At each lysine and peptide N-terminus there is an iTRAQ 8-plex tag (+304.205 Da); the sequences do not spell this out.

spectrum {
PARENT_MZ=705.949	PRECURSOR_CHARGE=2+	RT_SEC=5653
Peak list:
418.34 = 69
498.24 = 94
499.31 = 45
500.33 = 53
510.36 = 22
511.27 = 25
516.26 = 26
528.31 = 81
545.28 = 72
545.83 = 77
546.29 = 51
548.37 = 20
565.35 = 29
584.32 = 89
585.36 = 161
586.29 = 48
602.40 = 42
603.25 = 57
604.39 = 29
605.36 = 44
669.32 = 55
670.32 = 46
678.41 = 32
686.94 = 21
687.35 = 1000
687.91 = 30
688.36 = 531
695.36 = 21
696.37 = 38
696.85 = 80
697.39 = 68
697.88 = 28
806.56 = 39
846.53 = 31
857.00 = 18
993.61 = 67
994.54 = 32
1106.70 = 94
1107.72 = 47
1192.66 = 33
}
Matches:
1. LFLQGPK (high, 90%)
Modifications: only the fixed ones
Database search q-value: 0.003
Protein match: Pyruvate carboxylase, mitochondrial (PC, P11498)
Position in protein: 1037-1043
Taxon: Homo sapiens
Neutral mass: 1409.883 Da
Residues whose order the peaks leave open: P6-K7
Fragment ions:
b1: 418.34
y2: 548.37
b2: 565.35
y3: 605.36
b3: 678.41
p-H2O 2+: 696.85
b4: 806.56
y6: 993.61
y6 isotope: 994.54

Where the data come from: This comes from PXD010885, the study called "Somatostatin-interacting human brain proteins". The material is from Homo sapiens. Recorded for this sample: material: brain frontal lobe extract; clinical group: non-dementia postmortem; extract: streptavidin affinity capture eluate with biotinylated somatostatin peptide baits; mixed baits: SST28, SST14, SST14Δ7–10 control. enzyme=trypsin. Acquired on Orbitrap Fusion ETD with CID. Fragment masses are of low resolution, good to about 0.5 m/z.